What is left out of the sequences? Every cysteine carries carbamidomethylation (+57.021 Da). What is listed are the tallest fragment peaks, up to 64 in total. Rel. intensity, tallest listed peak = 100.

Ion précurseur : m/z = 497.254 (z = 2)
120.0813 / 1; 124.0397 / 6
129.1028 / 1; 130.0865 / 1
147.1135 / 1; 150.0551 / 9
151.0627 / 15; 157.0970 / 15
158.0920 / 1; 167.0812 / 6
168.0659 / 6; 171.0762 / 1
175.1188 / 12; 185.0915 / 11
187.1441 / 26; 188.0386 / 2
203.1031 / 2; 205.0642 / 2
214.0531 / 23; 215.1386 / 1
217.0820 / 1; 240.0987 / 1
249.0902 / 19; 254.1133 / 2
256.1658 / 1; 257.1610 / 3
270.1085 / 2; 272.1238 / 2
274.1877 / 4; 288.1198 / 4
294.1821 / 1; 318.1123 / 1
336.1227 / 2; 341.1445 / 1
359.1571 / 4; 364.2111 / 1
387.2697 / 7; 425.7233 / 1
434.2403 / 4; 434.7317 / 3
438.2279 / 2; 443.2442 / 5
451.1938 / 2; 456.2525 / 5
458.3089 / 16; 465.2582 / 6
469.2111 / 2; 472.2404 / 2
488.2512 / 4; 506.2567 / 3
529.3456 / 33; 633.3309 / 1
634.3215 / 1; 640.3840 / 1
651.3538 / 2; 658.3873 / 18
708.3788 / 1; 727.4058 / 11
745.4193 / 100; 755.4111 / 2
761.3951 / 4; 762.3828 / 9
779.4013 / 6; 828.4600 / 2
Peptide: TM(ox)SEAALVR, confident
Chemical formula: C40H72N12O15S; Calculated monoisotopic mass: 992.4961 Da; Backbone bonds with an ion: 7 of 8; Species: Homo sapiens; Neutral mass: 992.493 Da; Order taken from the database: T1-M2
Marked peaks: 158.0920: y1-17, 175.1188: y1, 185.0915: b2-64, 217.0820: internal SE, 249.0902: b2, 256.1658: internal AAL, 257.1610: y2-17, 270.1085: internal SEA-18, 272.1238: b3-64, 274.1877: y2, 288.1198: internal SEA, 318.1123: b3-18, 336.1227: b3, 359.1571: internal SEAA, 364.2111: y7-18^2, 387.2697: y3, 458.3089: y4, 465.2582: precursor-64^2, 488.2512: precursor-18^2, 529.3456: y5, 658.3873: y6, 727.4058: y7-18, 745.4193: y7, 828.4600: y8-64

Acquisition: Sampled organism(s): Homo sapiens. Proteins were proteolysed with trypsin. Peptide fragmentation: HCD.